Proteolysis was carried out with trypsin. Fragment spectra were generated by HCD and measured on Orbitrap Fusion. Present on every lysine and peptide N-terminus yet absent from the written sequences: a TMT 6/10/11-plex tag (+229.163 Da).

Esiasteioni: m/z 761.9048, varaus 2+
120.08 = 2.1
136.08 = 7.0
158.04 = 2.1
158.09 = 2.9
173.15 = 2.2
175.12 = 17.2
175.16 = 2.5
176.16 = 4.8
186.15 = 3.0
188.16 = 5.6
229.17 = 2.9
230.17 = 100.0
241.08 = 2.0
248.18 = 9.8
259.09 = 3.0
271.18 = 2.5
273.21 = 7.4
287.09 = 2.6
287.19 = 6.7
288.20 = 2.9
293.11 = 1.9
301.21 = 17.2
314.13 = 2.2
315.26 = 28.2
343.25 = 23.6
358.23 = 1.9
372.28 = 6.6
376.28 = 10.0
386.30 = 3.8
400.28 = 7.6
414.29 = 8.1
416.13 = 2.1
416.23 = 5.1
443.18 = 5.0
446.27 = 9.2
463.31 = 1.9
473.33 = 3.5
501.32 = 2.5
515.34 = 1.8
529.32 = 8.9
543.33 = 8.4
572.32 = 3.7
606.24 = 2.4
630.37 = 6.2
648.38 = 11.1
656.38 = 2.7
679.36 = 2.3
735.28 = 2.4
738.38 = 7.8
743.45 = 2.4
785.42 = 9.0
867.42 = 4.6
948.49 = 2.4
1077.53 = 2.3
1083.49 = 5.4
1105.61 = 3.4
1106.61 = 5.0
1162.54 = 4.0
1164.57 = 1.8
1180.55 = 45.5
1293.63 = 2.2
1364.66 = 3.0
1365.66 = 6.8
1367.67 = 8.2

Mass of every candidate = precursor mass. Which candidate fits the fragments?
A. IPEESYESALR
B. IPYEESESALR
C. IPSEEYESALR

Answer: C (IPSEEYESALR).

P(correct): 99%
Interpreted peaks: immonium Y = 136.08, y1-NH3+ = 158.09, y1+ = 175.12, tag ion = 230.17, y2-NH3+ = 271.18, y2+ = 288.20, internal-PSE = 314.13, a1+ = 315.26, b1+ = 343.25, internal-PSEE = 443.18, y4+ = 446.27, internal-PSEEY = 606.24, b4+ = 656.38, internal-PSEEYE = 735.28, y6+ = 738.38, b5+ = 785.42, y7+ = 867.42, b6+ = 948.49, b7+ = 1077.53, y9+ = 1083.49, y10-H2O+ = 1162.54, b8+ = 1164.57, y10+ = 1180.55